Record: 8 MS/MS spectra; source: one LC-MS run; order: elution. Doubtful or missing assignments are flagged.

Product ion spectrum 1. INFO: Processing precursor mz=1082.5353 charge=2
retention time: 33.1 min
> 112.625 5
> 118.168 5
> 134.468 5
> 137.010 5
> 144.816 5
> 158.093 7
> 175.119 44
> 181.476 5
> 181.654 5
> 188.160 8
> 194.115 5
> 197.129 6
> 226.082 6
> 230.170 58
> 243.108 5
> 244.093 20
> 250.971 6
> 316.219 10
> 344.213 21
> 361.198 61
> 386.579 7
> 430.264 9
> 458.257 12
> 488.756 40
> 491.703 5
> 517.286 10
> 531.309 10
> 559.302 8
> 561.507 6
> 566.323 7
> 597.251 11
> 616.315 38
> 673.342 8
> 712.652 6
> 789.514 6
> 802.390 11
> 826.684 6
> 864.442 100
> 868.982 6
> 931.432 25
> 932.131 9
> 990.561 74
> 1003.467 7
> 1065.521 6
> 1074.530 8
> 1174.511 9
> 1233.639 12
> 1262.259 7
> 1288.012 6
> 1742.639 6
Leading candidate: (+229.16)-NNTNEEAGDGTTTATVLAR - 0.90
Error: -2.1 ppm | Source protein: 60 kDa heat shock protein, mitochondrial (Hspd1, P63038) | Protein positions: 103-121 | Measured neutral mass: 2163.056 Da
Marked peaks: {"y1 +R": 175.119, "y10": 990.561, "y13 +AGD": 1233.639, "b1 +(+229.16)-N": 344.213, "b2 +N": 458.257, "b3 +T": 559.302, "b4 +N": 673.342, "b5 +E": 802.390, "b6 +E": 931.432, "b9 +AGD": 1174.511, "y1-NH3": 158.093, "a1": 316.219, "a2": 430.264, "a3": 531.309, "int(AGD)": 244.093, "cleaved tag": 230.170}

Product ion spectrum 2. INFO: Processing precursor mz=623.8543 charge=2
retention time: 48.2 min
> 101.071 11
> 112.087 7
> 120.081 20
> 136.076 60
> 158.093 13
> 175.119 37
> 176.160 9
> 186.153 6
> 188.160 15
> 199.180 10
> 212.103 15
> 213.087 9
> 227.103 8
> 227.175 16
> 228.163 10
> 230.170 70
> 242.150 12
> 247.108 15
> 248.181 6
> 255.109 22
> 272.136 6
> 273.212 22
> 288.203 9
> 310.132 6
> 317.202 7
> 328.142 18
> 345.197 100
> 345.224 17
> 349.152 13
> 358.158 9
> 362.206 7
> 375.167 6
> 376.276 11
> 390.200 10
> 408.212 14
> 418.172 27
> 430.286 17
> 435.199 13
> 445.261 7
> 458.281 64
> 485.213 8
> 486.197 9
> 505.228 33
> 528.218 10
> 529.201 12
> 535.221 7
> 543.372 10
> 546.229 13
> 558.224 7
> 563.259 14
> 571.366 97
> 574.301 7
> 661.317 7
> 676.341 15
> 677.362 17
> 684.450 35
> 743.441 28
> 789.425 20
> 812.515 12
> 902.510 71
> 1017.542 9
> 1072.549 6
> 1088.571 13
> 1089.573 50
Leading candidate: (+229.16)-DILIQYD(-18.01)R - 0.90
Error: +1.6 ppm | Source protein: Small ribosomal subunit protein uS9 (Rps16, P14131) | Protein positions: 110-117 | Measured neutral mass: 1245.694 Da
Marked peaks: {"y1 +R": 175.119, "y2 +D(-18.01)": 272.136, "y3 +Y": 435.199, "y4 +Q": 563.259, "y5 +I": 676.341, "y6 +L": 789.425, "y7 +I": 902.510, "b1 +(+229.16)-D": 345.197, "b2 +I": 458.281, "b3 +L": 571.366, "b4 +I": 684.450, "b5 +Q": 812.515, "y1-NH3": 158.093, "y2-NH3": 255.109, "y3-NH3": 418.172, "y4-NH3": 546.229, "a1": 317.202, "a2": 430.286, "a3": 543.372, "int(IL-CO)": 199.180, "int(IL)": 227.175, "int(IQ)": 242.150, "Q immonium": 101.071, "R-NH3 immonium": 112.087, "Y immonium": 136.076, "cleaved tag": 230.170}

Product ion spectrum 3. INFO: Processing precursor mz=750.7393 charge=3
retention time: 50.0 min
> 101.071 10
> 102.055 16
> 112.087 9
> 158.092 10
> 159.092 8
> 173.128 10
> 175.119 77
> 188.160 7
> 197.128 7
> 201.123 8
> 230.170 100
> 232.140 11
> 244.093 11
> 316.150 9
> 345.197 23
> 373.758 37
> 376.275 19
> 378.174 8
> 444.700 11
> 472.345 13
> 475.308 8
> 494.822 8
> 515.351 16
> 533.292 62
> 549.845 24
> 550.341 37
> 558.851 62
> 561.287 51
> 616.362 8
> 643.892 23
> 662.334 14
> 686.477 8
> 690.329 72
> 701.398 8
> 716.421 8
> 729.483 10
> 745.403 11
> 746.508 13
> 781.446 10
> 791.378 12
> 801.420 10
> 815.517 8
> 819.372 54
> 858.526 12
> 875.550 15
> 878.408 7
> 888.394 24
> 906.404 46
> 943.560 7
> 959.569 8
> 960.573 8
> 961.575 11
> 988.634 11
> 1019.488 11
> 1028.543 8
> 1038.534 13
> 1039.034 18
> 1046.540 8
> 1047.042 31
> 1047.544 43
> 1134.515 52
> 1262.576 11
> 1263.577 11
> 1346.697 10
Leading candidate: (+229.16)-N(-17.03)AYEESLDQLETLK(+229.16)R - 0.70 / anything else - 0.30
Measured neutral mass: 2249.196 Da
Marked peaks: {"y1 +R": 175.119, "y4 +TLK(+229.16)": 746.508, "y4^2": 373.758, "y5 +E": 875.550, "y6 +L": 988.634, "y6^2": 494.822, "y7^2 +Q": 558.851, "y8^2 +D": 616.362, "y10^2 +SL": 716.421, "b3 +(+229.16)-N(-17.03)AY": 561.287, "b4 +E": 690.329, "b5 +E": 819.372, "b6 +S": 906.404, "b7 +L": 1019.488, "b8 +D": 1134.515, "b9 +Q": 1262.576, "y1-NH3": 158.092, "y2-NH3": 515.351, "y4-NH3": 729.483, "y5-NH3": 858.526, "y7-H2O^2": 549.845, "y7-NH3^2": 550.341, "b6-H2O": 888.394, "a3": 533.292, "a4": 662.334, "a5": 791.378, "a6": 878.408, "int(SL-CO)": 173.128, "int(SL)": 201.123, "int(DQ)": 244.093, "int(SLD)": 316.150, "Q immonium": 101.071, "E immonium": 102.055, "R-NH3 immonium": 112.087, "cleaved tag": 230.170, "b9 13C": 1263.577}

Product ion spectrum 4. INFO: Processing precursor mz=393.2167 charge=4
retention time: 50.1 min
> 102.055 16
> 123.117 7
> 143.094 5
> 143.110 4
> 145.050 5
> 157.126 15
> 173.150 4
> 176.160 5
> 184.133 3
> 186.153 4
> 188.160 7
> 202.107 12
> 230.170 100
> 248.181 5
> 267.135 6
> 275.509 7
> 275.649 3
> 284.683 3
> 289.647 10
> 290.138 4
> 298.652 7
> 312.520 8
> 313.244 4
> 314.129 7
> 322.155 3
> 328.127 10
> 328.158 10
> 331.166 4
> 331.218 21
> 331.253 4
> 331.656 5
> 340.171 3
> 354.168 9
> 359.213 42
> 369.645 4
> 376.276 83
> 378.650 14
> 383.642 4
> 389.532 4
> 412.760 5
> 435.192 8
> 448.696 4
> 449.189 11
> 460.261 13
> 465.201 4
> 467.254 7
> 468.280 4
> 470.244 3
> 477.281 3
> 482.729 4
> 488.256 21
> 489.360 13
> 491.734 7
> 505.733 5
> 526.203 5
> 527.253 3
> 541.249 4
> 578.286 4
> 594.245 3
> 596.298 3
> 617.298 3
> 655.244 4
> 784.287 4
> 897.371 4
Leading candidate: (+229.16)-EEEELIALK(+229.16) + a calcium ion in place of two protons (+37.947 Da) (site open) - 0.90
Measured neutral mass: 1568.838 Da
Marked peaks: {"y1 +K(+229.16)": 376.276, "y2 +L": 489.360, "b1 +(+229.16)-E": 359.213, "b2 +E": 488.256, "b3 +E(+37.95)": 655.244, "b4 +E": 784.287, "b5 +L": 897.371, "b2-H2O": 470.244, "a1": 331.218, "a2": 460.261, "E immonium": 102.055, "cleaved tag": 230.170}

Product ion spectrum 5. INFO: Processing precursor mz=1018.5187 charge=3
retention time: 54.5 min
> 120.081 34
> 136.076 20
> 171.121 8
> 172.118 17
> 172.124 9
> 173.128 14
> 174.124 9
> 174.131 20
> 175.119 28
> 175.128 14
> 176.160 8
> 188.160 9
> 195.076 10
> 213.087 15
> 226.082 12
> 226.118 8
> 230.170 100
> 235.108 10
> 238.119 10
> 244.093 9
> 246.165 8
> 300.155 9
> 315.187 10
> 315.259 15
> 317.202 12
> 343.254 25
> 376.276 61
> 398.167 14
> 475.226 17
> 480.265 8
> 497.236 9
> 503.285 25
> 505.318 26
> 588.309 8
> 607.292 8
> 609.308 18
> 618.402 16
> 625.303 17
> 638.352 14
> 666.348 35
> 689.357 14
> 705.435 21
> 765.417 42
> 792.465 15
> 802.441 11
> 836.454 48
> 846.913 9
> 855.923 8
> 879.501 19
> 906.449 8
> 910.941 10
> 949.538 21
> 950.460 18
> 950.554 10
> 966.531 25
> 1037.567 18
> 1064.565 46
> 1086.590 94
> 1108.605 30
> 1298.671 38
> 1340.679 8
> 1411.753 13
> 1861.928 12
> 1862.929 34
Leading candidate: (+229.16)-LC(+57.02)YVALGFEQEM(+15.99)ATAASSSSLEK(+229.16)S - 0.90
Error: +6.7 ppm | Source protein: Actin, cytoplasmic 1 (Actb, Q3TIJ9) | Protein positions: 216-239 | Measured neutral mass: 3052.534 Da
Marked peaks: {"y4": 705.435, "y5 +S": 792.465, "y6 +S": 879.501, "y7 +S": 966.531, "b1 +(+229.16)-L": 343.254, "b2 +C(+57.02)": 503.285, "b3 +Y": 666.348, "b4 +V": 765.417, "b5 +A": 836.454, "b6 +L": 949.538, "a1": 315.259, "a3": 638.352, "F immonium": 120.081, "Y immonium": 136.076, "cleaved tag": 230.170}

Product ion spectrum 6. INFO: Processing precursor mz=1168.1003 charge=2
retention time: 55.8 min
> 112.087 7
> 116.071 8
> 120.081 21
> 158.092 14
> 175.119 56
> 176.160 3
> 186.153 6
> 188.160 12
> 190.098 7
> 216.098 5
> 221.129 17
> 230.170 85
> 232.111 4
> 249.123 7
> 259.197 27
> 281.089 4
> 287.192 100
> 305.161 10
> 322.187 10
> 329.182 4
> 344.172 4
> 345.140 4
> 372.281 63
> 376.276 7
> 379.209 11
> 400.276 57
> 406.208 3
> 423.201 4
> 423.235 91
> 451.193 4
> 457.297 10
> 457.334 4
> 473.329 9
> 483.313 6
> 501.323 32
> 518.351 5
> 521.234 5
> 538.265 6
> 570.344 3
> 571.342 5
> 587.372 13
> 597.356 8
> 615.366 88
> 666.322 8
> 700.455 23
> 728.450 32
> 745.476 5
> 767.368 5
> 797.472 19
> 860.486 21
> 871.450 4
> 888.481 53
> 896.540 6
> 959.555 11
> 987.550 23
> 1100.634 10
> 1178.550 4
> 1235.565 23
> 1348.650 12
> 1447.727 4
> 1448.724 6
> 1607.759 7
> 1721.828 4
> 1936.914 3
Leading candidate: (+229.16)-GITNLC(+57.02)VIGGD(-18.01)GSLTGADTFR - 0.70 / (+229.16)-GITNLC(+57.02)VIGGDGS(-18.01)LTGADTFR - 0.15 / anything else - 0.15
Same sequence; the site is what is uncertain.
Source protein: ATP-dependent 6-phosphofructokinase, muscle type (Pfkm, P47857) | Protein positions: 109-129 | Measured neutral mass: 2334.186 Da
Marked peaks for the leading candidate: {"y1 +R": 175.119, "y2 +F": 322.187, "y3 +T": 423.235, "y4 +D": 538.265, "y6 +GA": 666.322, "y7 +T": 767.368, "y12": 1178.550, "y13 +G": 1235.565, "y14 +I": 1348.650, "y15 +V": 1447.727, "y16 +C(+57.02)": 1607.759, "b1 +(+229.16)-G": 287.192, "b2 +I": 400.276, "b3 +T": 501.323, "b4 +N": 615.366, "b5 +L": 728.450, "b6 +C(+57.02)": 888.481, "b7 +V": 987.550, "b8 +I": 1100.634, "y1-NH3": 158.092, "y2-NH3": 305.161, "y3-NH3": 406.208, "y4-NH3": 521.234, "b3-H2O": 483.313, "b4-H2O": 597.356, "b6-NH3": 871.450, "a1": 259.197, "a2": 372.281, "a3": 473.329, "a4": 587.372, "a5": 700.455, "a6": 860.486, "a7": 959.555, "int(TN)": 216.098, "int(TF-CO)": 221.129, "int(TF)": 249.123, "int(ITN)": 329.182, "int(TGAD)": 345.140, "R-NH3 immonium": 112.087, "F immonium": 120.081, "cleaved tag": 230.170, "y15 13C": 1448.724}

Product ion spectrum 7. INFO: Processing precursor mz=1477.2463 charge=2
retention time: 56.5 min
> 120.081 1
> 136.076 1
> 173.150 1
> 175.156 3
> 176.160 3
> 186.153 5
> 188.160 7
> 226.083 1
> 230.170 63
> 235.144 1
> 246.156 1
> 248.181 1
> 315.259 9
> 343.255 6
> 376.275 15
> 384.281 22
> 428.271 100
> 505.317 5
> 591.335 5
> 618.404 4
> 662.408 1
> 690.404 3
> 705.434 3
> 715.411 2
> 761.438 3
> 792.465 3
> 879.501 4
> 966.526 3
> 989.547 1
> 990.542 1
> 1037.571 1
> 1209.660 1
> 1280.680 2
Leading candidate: (+229.16)-LC(+57.02)YVALGFEQ(+0.98)EMATAASSSSLEK(+229.16) as its M+2 isotope - 0.80 / (+229.16)-LC(+57.02)YVALGFEQEMATAASSSSLEK(+229.16) as its M+3 isotope - 0.05
Either deamidation, or the instrument picked a heavier isotope.
Source protein: Actin, cytoplasmic 1 (Actb, Q3TIJ9) | Protein positions: 216-238 | Measured neutral mass: 2952.478 Da (M+2 peak)
Marked peaks for the leading candidate: {"y1 +K(+229.16)": 376.275, "y2 +E": 505.317, "y3 +L": 618.404, "y4 +S": 705.434, "y5 +S": 792.465, "y6 +S": 879.501, "y7 +S": 966.526, "y8 +A": 1037.571, "y10 +TA": 1209.660, "y11 +A": 1280.680, "b1 +(+229.16)-L": 343.255, "a1": 315.259, "F immonium": 120.081, "Y immonium": 136.076, "cleaved tag": 230.170}

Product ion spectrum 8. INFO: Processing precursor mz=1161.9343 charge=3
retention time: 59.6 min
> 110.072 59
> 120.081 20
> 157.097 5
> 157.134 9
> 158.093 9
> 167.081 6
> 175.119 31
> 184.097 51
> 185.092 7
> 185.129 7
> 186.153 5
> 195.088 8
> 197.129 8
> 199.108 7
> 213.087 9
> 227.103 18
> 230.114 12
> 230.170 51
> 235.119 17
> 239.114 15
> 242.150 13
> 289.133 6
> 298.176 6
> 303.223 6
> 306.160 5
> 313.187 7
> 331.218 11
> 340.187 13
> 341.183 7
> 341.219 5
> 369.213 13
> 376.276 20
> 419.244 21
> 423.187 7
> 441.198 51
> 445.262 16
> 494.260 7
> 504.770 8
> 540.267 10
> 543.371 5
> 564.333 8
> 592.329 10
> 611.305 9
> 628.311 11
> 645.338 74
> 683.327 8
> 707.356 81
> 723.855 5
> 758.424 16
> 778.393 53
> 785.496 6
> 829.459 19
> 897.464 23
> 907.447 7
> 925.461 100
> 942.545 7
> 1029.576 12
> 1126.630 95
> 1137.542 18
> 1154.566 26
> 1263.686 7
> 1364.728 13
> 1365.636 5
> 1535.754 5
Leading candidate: (+229.16)-TNFDAFPDK(+100.02)VAIQLNDTHPSLAIPELMR as its M+1 isotope - 0.90
Measured neutral mass: 3482.781 Da (M+1 peak)
Marked peaks: {"y1 +R": 175.119, "y2 +M": 306.160, "y3 +L": 419.244, "y5 +PE": 645.338, "y6 +I": 758.424, "y7 +A": 829.459, "y8 +L": 942.545, "y9 +S": 1029.576, "y10 +P": 1126.630, "y11 +H": 1263.686, "y12 +T": 1364.728, "b1 +(+229.16)-T": 331.218, "b2 +N": 445.262, "b3 +F": 592.329, "b4 +D": 707.356, "b5 +A": 778.393, "b6 +F": 925.461, "b8 +PD": 1137.542, "b9^2 +K(+100.02)": 683.327, "b11 +VA": 1535.754, "y1-NH3": 158.093, "y2-NH3": 289.133, "y5-NH3": 628.311, "b6-H2O": 907.447, "b10-H2O^2": 723.855, "a1": 303.223, "a3": 564.333, "a6": 897.464, "int(PS-CO)": 157.097, "int(AI-CO)": 157.134, "int(PS-H2O)": 167.081, "int(PS)": 185.092, "int(AI)": 185.129, "int(PE-CO)": 199.108, "int(PD)": 213.087, "int(PE)": 227.103, "int(HP)": 235.119, "int(TH)": 239.114, "int(IQ)": 242.150, "int(PSL)": 298.176, "int(AIQ)": 313.187, "int(IPE)": 340.187, "int(PSLA)": 369.213, "int(PDK(+100.02))": 441.198, "int(PDK(+100.02)V)": 540.267, "int(PDK(+100.02)VA)": 611.305, "H immonium": 110.072, "F immonium": 120.081, "cleaved tag": 230.170}

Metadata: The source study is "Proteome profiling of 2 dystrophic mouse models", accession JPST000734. Material from Mus musculus was analysed. Conditions of this sample: strain: C57BL/6 background; material: tibialis anterior muscle; health: mixed: healthy and Duchenne muscular dystrophy models; time: 16 weeks of age; multiplexed genotypes: wild type, mdx, mdx52 (3 mice each); fraction: IEF fraction 22. Proteolysis was carried out with trypsin. Which instrument and fragmentation? Q Exactive and HCD.